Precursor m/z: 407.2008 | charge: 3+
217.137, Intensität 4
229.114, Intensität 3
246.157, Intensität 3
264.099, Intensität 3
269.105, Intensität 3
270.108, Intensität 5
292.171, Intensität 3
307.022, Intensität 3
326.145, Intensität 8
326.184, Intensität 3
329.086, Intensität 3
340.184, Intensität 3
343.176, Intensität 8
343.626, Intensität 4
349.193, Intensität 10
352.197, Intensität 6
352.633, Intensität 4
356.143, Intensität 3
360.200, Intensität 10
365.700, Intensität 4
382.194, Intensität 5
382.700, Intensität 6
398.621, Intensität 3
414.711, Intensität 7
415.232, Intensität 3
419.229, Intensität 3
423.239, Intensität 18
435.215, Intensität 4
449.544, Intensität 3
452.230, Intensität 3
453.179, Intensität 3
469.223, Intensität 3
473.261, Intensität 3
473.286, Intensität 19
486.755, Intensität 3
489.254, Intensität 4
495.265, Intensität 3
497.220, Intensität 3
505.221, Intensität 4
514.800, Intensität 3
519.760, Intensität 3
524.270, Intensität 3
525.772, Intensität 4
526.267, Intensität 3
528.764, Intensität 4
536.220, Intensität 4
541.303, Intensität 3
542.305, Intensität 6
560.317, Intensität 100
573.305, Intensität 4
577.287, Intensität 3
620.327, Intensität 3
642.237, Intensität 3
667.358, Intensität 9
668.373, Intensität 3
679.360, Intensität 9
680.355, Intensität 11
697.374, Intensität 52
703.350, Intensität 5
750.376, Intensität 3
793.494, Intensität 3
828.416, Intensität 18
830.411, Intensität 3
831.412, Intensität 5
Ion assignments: y(5) (560.317) | y(6) (697.374) | y(4) (473.286) | y(7) (828.416) | y(6)-NH3 (680.355) | y(6) 2+ (349.193) | y(3) (360.200) | y(6)-H2O (679.360) | y(3)-NH3 (343.176) | y(7) 2+ (414.711) | y(5)-H2O (542.305) | int LMH (382.194) | y(9) 2+ (528.764) | b(4)-H2O (505.221) | int MH (269.105) | int DLMH (497.220) | int LMHS (469.223) | int HSIN (452.230) | int MHS (356.143) | y(9)-H2O 2+ (519.760) | y(2) (246.157) | y(6)-H2O 2+ (340.184)
Putative peptide: YDLMHSINAR
Confidence: 99%
Modifications: none | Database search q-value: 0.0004 | Observed mass: 1218.581 Da

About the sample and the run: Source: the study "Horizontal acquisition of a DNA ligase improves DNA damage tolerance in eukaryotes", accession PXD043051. The biological source of the sample is Adineta vaga. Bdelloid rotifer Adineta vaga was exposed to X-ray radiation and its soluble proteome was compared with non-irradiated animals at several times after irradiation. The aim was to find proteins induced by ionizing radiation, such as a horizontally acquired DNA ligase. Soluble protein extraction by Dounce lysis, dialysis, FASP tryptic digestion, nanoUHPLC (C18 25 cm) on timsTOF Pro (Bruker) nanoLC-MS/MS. The sample: material: whole animal soluble protein extract. Proteolysis was carried out with trypsin. The instrument in this experiment was timsTOF Pro.